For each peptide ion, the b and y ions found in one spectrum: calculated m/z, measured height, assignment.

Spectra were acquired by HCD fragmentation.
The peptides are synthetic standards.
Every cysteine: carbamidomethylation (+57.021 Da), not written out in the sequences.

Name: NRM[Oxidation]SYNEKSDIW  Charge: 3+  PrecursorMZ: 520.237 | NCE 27
205.097, 790 (y1)
253.113, 30 (b4^2)
271.151, 30 (b2)
318.181, 40 (y2)
391.666, 20 (b6^2)
418.187, 50 (b3)
505.219, 200 (b4)
563.751, 80 (b9^2)
621.264, 1000 (b10^2)
648.335, 80 (y5)
668.282, 220 (b5)
677.806, 740 (b11^2)
777.378, 50 (y6)
782.325, 110 (b6)
891.421, 170 (y7)
911.368, 290 (b7)
1039.463, 40 (b8)

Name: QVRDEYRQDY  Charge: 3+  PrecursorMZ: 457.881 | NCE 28
182.081, 559 (y1)
297.108, 118 (y2)
474.238, 118 (b7^2)
499.262, 59 (b4)
538.268, 118 (b8^2)
572.755, 441 (y8^2)
581.268, 294 (y4)
595.781, 1000 (b9^2)
622.289, 471 (y9^2)
628.305, 88 (b5)
744.331, 206 (y5)
791.368, 29 (b6)
873.374, 118 (y6)

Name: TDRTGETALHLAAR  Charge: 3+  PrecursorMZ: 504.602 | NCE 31
175.119, 210 (y1)
217.082, 20 (b2)
246.156, 50 (y2)
284.172, 920 (y5^2)
317.193, 480 (y3)
330.651, 20 (b6^2)
340.714, 180 (y6^2)
373.183, 30 (b3)
376.232, 50 (y7^2)
381.175, 80 (b7^2)
416.693, 90 (b8^2)
426.756, 120 (y8^2)
430.277, 1000 (y4)
473.235, 30 (b9^2)
519.788, 40 (y10^2)
531.252, 20 (b5)
541.765, 330 (b10^2)
567.336, 770 (y5)
570.312, 40 (y11^2)
598.307, 80 (b11^2)
633.826, 40 (b12^2)
660.295, 160 (b6)
669.344, 70 (b13^2)
680.420, 140 (y6)
751.457, 40 (y7)
761.342, 100 (b7)
832.380, 370 (b8)
852.505, 10 (y8)
945.464, 420 (b9)

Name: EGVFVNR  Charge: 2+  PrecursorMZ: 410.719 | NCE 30
175.119, 160 (y1)
187.071, 160 (b2)
268.153, 80 (y4^2)
286.140, 30 (b3)
289.162, 480 (y2)
388.230, 680 (y3)
535.299, 1000 (y4)
634.367, 90 (y5)
691.389, 90 (y6)

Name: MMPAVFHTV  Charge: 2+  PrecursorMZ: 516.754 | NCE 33
110.071, 210 (imm. H)
118.086, 390 (y1)
219.134, 210 (y2)
263.088, 270 (b2)
356.193, 590 (y3)
385.713, 960 (y7^2)
503.261, 330 (y4)
602.330, 370 (y5)
673.367, 530 (y6)
770.420, 1000 (y7)
901.460, 80 (y8)

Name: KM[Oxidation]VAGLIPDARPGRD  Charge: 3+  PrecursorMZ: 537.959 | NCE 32
276.138, 50 (b2)
336.183, 1000 (y6^2)
375.206, 20 (b3)
442.223, 60 (y8^2)
444.220, 50 (y4)
446.243, 10 (b4)
498.765, 40 (y9^2)
555.307, 30 (y10^2)
583.817, 180 (y11^2)
584.829, 20 (b11^2)
616.349, 30 (b6)
619.336, 300 (y12^2)
668.870, 370 (y13^2)
671.358, 50 (y6)
729.433, 30 (b7)
742.388, 120 (y14^2)
883.438, 20 (y8)
941.512, 30 (b9)